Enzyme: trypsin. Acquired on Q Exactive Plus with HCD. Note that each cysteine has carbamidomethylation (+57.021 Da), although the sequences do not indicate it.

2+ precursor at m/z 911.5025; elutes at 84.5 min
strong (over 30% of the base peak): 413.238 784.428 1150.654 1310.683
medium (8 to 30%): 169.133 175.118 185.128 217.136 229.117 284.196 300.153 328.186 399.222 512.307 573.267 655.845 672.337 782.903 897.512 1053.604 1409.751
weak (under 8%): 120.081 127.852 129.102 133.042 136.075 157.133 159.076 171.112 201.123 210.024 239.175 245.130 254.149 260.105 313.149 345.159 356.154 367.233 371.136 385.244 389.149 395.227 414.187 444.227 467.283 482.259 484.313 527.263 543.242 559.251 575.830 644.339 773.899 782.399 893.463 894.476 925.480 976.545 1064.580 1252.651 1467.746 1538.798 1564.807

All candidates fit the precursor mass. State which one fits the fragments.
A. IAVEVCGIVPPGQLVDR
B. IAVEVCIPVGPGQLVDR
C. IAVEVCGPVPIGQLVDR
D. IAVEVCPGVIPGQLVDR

IAVEVCPGVIPGQLVDR, candidate D.

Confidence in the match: 99%
Annotated peaks:
  133.042 imm C(cam)
  157.133 a2+
  171.112 int AV
  175.118 y1+
  185.128 b2+
  201.123 int VE-CO
  229.117 int VE
  254.149 int PGV
  260.105 int VC
  284.196 b3+
  300.153 int AVE
  328.186 int VEV
  367.233 int PGVI
  371.136 int EVC-H2O
  385.244 a4+
  389.149 int EVC
  395.227 b4-H2O+
  399.222 int AVEV
  413.238 b4+
  484.313 a5+
  512.307 b5+
  575.830 y11++
  644.339 a6+
  655.845 y12++
  672.337 b6+
  784.428 y7+
  897.512 y8+
  925.480 b9+
  1053.604 y10+
  1150.654 y11+
  1310.683 y12+
  1409.751 y13+
  1538.798 y14+